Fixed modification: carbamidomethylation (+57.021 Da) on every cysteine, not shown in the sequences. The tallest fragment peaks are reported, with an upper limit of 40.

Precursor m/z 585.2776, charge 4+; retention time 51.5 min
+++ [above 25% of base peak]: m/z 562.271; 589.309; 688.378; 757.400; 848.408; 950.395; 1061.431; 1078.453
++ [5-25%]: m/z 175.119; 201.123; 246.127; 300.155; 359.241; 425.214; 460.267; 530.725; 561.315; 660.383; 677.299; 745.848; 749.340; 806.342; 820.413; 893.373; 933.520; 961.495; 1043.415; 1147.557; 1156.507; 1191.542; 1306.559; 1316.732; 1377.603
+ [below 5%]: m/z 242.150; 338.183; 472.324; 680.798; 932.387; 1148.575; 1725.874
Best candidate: GRVFEVCLADLQGSEDHSYR (confidence 0.98)
PTMs: only the fixed ones
Formula: C99H152N30O34S
Calculated monoisotopic mass: 2337.0808 Da
Precursor error: +0.2 ppm
Explained intensity: 85%
Bonds covered: 16 of 19
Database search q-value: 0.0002
From protein: Small ribosomal subunit protein eS1 (RPS1, P40910)
Location: 63-82
Organism: Candida albicans
Precursor neutral mass: 2337.081 Da
Residues the ladder does not order: G1-F4
Peak identities: {"175.119": "y1", "242.150": "LQ internal", "300.155": "LAD internal", "338.183": "y2", "425.214": "y3", "460.267": "b4", "530.725": "y9-H2O^2", "561.315": "a5", "562.271": "y4", "589.309": "b5", "660.383": "a6", "677.299": "y5", "680.798": "y12-NH3^2", "688.378": "b6", "745.848": "y13^2", "806.342": "y6", "820.413": "a7", "848.408": "b7", "893.373": "y7", "932.387": "y8-H2O", "950.395": "y8", "961.495": "b8", "1061.431": "y9-NH3", "1078.453": "y9", "1147.557": "b10", "1191.542": "y10", "1306.559": "y11", "1377.603": "y12"}

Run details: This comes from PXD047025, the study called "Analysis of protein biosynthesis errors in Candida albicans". The sample is from Candida albicans. Conditions of this sample: strain: T0; genotype: wild type; material: cells; medium: YPD; time: exponential phase (OD 1.0-1.5). The peptides come from proteins digested with trypsin. The data come from Q Exactive.